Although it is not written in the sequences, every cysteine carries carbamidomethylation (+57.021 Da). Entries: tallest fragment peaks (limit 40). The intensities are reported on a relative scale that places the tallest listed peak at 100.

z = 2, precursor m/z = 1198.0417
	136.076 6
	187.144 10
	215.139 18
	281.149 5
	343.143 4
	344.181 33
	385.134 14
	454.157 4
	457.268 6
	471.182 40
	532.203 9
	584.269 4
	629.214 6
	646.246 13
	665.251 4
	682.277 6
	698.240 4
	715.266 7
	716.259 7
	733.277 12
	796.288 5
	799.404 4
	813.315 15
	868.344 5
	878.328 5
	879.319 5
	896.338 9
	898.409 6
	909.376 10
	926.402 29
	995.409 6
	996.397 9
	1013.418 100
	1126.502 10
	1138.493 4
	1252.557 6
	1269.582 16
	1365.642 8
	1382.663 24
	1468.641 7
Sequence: TLEIPGNSDPNMIPDGDFNSYV (90%)
Modified residues: none
Chemical formula: C104H155N25O38S
Matched intensity: 70%
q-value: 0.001
Fragment assignments:
	136.076 6 = imm. Y
	187.144 10 = a2+
	215.139 18 = b2+
	281.149 5 = y2+
	343.143 4 = int. PNM
	344.181 33 = b3+
	385.134 14 = int. PDGD
	454.157 4 = unassigned
	457.268 6 = b4+
	471.182 40 = int. PGNSD
	532.203 9 = int. PDGDF
	584.269 4 = unassigned
	629.214 6 = unassigned
	646.246 13 = int. PDGDFN
	665.251 4 = unassigned
	682.277 6 = unassigned
	698.240 4 = unassigned
	715.266 7 = unassigned
	716.259 7 = unassigned
	733.277 12 = unassigned
	796.288 5 = unassigned
	799.404 4 = unassigned
	813.315 15 = unassigned
	868.344 5 = unassigned
	878.328 5 = unassigned
	879.319 5 = unassigned
	896.338 9 = unassigned
	898.409 6 = unassigned
	909.376 10 = unassigned
	926.402 29 = unassigned
	995.409 6 = y9-H2O+
	996.397 9 = y9-NH3+
	1013.418 100 = y9+
	1126.502 10 = y10+
	1138.493 4 = unassigned
	1252.557 6 = b12-NH3+
	1269.582 16 = b12+
	1365.642 8 = b13-NH3+
	1382.663 24 = b13+
	1468.641 7 = y13+

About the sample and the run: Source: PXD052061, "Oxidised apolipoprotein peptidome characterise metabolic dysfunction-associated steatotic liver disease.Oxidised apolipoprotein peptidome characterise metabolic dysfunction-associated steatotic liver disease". The analysed material came from Homo sapiens. Sample details: material: serum. These peptides were analyzed without prior protease digestion. The measurements were made on Q Exactive.